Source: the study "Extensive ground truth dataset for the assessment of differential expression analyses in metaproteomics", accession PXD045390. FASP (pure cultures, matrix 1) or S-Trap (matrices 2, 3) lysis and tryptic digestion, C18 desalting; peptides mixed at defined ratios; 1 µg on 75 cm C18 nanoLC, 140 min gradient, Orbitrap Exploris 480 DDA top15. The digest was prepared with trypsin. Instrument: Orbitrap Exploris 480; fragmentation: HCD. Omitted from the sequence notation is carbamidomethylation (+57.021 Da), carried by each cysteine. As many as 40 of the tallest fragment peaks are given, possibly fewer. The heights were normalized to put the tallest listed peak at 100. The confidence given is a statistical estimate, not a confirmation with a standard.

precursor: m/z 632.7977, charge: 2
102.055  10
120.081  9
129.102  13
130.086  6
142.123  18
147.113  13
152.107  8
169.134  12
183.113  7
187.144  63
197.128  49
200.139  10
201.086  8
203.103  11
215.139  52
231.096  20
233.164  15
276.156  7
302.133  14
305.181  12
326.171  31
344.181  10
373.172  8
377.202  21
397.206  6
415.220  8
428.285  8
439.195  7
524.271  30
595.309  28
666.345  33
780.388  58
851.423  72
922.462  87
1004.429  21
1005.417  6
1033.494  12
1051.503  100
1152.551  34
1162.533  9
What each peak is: y1 +K at 147.113, y2 +E at 276.156, y3 +T at 377.202, y9 at 1162.533, y1-H2O at 129.102, y1-NH3 at 130.086, E immonium at 102.055
Assignment: TGWWMPQTEK isolated at M+1
Reliability: likely
Observed mass: 1263.581 Da (M+1 peak)
Apparently also in the isolation window: LTEAANAAFTEK, charge 2, m/z 633.32; its peaks: b2 at 215.139, b3 at 344.181, b4 at 415.220, y4 at 524.271, y5 at 595.309, y6 at 666.345, y7 at 780.388, y8 at 851.423, y9 at 922.462, y10 at 1051.503, y11 at 1152.551